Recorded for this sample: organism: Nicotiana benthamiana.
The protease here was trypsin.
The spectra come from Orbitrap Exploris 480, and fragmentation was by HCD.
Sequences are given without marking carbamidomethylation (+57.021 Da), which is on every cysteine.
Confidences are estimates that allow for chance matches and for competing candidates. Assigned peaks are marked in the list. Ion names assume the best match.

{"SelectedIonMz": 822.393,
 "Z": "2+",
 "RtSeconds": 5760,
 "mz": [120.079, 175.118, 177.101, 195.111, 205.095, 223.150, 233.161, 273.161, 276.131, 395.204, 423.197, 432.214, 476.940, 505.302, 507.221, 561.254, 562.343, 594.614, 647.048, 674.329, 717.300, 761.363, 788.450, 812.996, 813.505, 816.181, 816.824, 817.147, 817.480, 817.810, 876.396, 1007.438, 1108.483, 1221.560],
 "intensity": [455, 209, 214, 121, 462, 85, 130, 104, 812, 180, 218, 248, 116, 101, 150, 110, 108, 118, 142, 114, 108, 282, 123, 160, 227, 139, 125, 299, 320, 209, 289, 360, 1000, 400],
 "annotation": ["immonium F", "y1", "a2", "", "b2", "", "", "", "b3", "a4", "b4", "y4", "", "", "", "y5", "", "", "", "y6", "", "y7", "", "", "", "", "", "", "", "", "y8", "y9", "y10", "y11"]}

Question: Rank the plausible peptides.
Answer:
* GFAFITMDSLEGAER	very strong, 99%

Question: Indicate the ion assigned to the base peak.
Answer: It is y10 at m/z 1108.483: the last 10 residues (TMDSLEGAER), charge 1+.

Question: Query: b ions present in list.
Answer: b2, b3 and b4.

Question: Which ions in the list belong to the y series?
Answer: y1, y4, y5, y6, y7, y8, y9, y10 and y11.